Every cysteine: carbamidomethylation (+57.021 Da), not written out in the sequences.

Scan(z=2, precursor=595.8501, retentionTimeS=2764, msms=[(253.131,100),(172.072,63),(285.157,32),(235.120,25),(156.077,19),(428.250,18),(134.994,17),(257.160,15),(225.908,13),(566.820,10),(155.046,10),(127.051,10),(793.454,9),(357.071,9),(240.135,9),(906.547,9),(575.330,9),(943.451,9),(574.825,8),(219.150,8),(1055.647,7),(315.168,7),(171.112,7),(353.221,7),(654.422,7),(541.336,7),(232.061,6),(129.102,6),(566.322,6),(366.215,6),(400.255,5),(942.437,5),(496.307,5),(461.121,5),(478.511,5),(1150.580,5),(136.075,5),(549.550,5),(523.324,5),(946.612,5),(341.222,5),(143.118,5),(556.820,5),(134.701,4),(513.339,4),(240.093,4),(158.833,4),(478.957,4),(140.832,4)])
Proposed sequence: GNILSLNLIPH
ID confidence: near certain, 99%
PTMs: none; Calculated mass: 1189.6819 Da; Share of listed intensity explained: 57%; Measured neutral mass: 1189.686 Da
Ions assigned: y2 at 253.131 | b2 at 172.072 | b3 at 285.157 | y2-H2O at 235.120 | y1 at 156.077 | int(NILS) at 428.250 | a3 at 257.160 | b2-NH3 at 155.046 | y7 at 793.454 | y8 at 906.547 | int(SLN) at 315.168 | y3 at 366.215 | int(NIL) at 341.222

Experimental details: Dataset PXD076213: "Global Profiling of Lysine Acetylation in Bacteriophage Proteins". Cleaved with trypsin. The measurements used Q Exactive HF as the mass spectrometer and HCD for fragmentation.